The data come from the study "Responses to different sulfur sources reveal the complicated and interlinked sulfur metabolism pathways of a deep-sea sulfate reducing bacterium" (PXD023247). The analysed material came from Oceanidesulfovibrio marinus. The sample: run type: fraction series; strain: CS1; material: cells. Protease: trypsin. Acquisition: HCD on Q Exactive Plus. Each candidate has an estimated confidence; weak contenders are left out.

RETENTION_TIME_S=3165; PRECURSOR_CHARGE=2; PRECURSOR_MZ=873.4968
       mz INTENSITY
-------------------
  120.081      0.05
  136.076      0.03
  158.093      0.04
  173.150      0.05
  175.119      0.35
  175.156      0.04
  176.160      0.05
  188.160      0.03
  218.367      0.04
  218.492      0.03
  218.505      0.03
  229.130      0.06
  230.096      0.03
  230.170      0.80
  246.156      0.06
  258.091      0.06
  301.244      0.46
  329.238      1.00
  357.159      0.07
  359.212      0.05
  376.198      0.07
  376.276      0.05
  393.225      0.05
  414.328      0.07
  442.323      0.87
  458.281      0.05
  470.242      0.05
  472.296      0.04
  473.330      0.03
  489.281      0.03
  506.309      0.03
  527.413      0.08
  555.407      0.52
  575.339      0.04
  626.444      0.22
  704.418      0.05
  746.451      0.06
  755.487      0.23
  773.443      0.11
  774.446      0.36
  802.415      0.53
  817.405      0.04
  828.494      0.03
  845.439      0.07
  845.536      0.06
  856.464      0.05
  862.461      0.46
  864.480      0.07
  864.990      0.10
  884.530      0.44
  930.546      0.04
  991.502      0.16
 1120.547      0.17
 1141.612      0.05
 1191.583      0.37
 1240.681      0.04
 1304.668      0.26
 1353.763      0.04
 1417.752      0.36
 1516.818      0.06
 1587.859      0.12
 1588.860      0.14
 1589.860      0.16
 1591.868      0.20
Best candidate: [+229.1629]-VLIAEEPC[+57.0215]VLFAR (0.99)
Mods: a TMT 6/10/11-plex tag on the N-terminus and carbamidomethylation on C8
Calculated mass: 1744.9749 Da
Precursor error: +2.4 ppm
Cleavages seen: 11 of 12
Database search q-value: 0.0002
From protein: Indolepyruvate oxidoreductase subunit IorA (iorA, A0ABX6NCR0)
Taxon: Oceanidesulfovibrio marinus
Peak labels: 175.119 (y1+) | 246.156 (y2+) | 393.225 (y3+) | 506.309 (y4+) | 862.461 (y7+) | 991.502 (y8+) | 1120.547 (y9+) | 1191.583 (y10+) | 1304.668 (y11+) | 1417.752 (y12+) | 329.238 (b1+) | 442.323 (b2+) | 555.407 (b3+) | 626.444 (b4+) | 755.487 (b5+) | 884.530 (b6+) | 1141.612 (b8+) | 1240.681 (b9+) | 1353.763 (b10+) | 158.093 (y1-NH3+) | 229.130 (y2-NH3+) | 376.198 (y3-NH3+) | 489.281 (y4-NH3+) | 845.439 (y7-NH3+) | 301.244 (a1+) | 414.328 (a2+) | 527.413 (a3+) | 864.990 (precursor-NH3++) | 230.096 (PC[+57.0215]-CO internal) | 258.091 (PC[+57.0215] internal) | 357.159 (PC[+57.0215]V internal) | 470.242 (PC[+57.0215]VL internal) | 120.081 (F immonium) | 230.170 (tag ion)